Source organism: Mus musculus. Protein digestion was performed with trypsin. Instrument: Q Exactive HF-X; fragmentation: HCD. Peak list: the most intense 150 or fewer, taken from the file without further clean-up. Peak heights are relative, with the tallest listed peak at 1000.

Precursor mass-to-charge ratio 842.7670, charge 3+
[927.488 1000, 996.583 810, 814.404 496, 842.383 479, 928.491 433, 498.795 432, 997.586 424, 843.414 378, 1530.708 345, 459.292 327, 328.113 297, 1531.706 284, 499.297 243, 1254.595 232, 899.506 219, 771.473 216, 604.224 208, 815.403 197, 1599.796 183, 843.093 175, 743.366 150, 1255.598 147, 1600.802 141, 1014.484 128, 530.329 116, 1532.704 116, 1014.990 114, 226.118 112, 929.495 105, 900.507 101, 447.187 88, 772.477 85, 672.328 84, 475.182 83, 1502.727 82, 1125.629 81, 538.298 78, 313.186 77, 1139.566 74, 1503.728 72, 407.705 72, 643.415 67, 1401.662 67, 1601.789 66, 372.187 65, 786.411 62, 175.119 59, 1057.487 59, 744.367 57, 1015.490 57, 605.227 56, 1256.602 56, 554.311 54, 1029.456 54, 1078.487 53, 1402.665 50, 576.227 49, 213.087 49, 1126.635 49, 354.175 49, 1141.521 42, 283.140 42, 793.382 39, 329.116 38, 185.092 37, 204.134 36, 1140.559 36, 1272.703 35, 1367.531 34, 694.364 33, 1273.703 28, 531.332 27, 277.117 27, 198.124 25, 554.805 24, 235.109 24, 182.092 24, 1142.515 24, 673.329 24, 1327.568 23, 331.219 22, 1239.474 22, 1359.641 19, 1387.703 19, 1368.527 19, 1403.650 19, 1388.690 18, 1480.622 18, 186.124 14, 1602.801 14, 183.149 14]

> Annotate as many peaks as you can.
- 459.292: y4
- 530.329: y5
- 643.415: y6
- 771.473: y8
- 996.583: y10
- 498.795: y10++
- 1125.629: y11
- 1272.703: y12
- 694.364: y13++
- 1599.796: y15
- 672.328: b6
- 743.366: b7
- 372.187: b7++
- 814.404: b8
- 407.705: b8++
- 927.488: b9
- 1139.566: b11
- 1254.595: b12
- 1401.662: b13
- 1530.708: b14
- 554.311: y11-H2O++
- 554.805: y11-NH3++
- 786.411: a8
- 185.092: internal PS
- 198.124: internal PQ-CO
- 213.087: internal PD
- 226.118: internal PQ
- 277.117: internal FE
- 283.140: internal PQG
- 313.186: internal PSK
- 328.113: internal PDD
- 354.175: internal PQGA
- 475.182: internal PDDF
- 538.298: internal PQGALA
- 604.224: internal PDDFE
- 329.116: internal PDD M+1
- 499.297: y10++ M+1
- 531.332: y5 M+1
- 605.227: internal PDDFE M+1
- 673.329: b6 M+1
- 744.367: b7 M+1
- 772.477: y8 M+1
- 815.403: b8 M+1
- 928.491: b9 M+1
- 929.495: b9 M+2
- 997.586: y10 M+1
- 1126.635: y11 M+1
- 1255.598: b12 M+1
- 1256.602: b12 M+2
- 1273.703: y12 M+1
- 1402.665: b13 M+1
- 1531.706: b14 M+1
- 1532.704: b14 M+2
- 1600.802: y15 M+1

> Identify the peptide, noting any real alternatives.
{"RVGETEAALPDDFEPQGALAPSKK": 0.99}

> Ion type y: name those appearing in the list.
y4, y5, y6, y8, y10, y11, y12, y13 and y15.